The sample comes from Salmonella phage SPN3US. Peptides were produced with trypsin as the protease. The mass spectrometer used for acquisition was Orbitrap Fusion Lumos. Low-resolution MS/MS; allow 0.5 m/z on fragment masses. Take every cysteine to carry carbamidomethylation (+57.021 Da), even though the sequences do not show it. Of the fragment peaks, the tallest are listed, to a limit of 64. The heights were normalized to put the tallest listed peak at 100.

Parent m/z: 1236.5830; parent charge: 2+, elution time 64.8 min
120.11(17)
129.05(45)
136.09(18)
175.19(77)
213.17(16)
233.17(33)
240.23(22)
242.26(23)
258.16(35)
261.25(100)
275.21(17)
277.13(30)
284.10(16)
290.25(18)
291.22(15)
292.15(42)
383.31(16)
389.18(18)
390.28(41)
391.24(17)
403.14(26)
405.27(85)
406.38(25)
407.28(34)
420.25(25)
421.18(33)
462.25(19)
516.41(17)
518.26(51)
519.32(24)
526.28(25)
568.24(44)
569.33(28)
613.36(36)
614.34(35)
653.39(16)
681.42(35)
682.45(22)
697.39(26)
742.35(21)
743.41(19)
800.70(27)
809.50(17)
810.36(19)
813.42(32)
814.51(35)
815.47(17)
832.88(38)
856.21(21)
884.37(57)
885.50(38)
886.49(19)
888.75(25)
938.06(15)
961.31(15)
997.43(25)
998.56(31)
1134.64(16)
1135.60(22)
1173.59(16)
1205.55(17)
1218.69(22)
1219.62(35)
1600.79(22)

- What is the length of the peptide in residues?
  Its length is 21 residues.

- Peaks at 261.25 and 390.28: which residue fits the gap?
  The spacing of 129.03 matches glutamate (E), whose residue mass is 129.04.

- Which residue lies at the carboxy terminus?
  Arginine, i.e. R.

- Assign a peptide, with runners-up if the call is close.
  IFEQYQPDAVM[Oxidation]HLAAESHVDR - confident

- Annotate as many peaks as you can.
  b2 (261.25); y1 (175.19); y8 (884.37); b4 (518.26); y10++ (568.24); b3 (390.28); y8 isotope (885.50); y15++ (832.88); y5 (613.36); b5 (681.42); a2 (233.17); y7 (813.42); y4 (526.28); y9 (997.43); y6 (742.35); y3 (389.18); y2 (290.25); imm. Y (136.09); imm. F (120.11); b6 (809.50); y10 (1134.64); b10-H2O (1173.59); a5 (653.39)